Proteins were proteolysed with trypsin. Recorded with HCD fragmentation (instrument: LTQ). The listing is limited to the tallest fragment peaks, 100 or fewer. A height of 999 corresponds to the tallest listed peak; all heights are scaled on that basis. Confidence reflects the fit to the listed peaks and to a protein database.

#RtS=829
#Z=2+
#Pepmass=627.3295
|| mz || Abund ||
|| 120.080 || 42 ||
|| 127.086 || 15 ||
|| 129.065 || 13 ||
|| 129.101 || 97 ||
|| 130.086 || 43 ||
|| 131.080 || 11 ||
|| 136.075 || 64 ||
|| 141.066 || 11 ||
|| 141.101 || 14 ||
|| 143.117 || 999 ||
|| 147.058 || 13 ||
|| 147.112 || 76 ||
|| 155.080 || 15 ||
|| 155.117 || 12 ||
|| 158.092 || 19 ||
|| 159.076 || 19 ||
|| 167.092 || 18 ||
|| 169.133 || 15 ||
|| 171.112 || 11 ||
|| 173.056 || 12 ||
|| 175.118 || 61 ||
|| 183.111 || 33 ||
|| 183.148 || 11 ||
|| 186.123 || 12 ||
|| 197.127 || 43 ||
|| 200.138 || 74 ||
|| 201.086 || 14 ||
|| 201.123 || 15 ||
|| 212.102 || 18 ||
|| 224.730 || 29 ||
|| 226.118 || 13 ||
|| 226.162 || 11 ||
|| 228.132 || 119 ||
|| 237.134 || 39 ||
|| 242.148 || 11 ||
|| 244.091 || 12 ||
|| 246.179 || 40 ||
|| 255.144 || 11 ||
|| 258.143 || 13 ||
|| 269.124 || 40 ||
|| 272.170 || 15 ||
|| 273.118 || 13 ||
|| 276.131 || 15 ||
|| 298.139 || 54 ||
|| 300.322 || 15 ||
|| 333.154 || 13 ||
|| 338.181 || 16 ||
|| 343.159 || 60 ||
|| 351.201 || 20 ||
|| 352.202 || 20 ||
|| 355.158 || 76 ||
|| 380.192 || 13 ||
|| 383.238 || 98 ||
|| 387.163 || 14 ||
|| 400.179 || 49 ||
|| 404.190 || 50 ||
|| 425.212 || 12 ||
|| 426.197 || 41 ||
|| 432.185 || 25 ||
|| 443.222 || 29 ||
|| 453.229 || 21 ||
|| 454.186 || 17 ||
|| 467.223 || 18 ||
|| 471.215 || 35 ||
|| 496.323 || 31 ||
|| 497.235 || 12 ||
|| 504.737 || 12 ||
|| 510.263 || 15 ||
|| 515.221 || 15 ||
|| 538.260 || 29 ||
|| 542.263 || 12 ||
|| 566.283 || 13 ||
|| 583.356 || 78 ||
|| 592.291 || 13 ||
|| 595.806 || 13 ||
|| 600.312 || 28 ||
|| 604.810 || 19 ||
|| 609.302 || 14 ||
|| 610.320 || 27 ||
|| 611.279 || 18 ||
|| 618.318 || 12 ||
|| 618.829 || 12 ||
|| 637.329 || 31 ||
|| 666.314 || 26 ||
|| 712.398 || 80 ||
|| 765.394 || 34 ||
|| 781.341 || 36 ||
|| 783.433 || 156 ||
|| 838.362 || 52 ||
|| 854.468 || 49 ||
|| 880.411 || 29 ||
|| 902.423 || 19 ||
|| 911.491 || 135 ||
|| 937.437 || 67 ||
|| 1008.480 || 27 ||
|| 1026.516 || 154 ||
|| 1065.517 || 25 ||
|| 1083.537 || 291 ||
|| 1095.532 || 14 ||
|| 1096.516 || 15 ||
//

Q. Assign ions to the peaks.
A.
129.065 → int. GA
129.101 → y1-H2O
130.086 → y1-NH3
143.117 → a1
147.112 → y1
171.112 → b1
173.056 → int. GD
183.111 → int. SL-H2O
200.138 → a2
201.086 → int. AE
201.123 → int. SL
228.132 → b2
237.134 → int. HV
244.091 → int. DGA
246.179 → y2
338.181 → int. SLH
343.159 → b3
383.238 → y3
400.179 → b4
443.222 → a5
467.223 → int. ESLH
471.215 → b5
496.323 → y4
504.737 → b10++
542.263 → b6
583.356 → y5
618.318 → precursor-H2O++
712.398 → y6
783.433 → y7
854.468 → y8
911.491 → y9
1008.480 → b10
1026.516 → y10
1065.517 → y11-H2O
1083.537 → y11

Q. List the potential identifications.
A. [Carbamidomethyl]-LGDGAAESLHVK, fairly high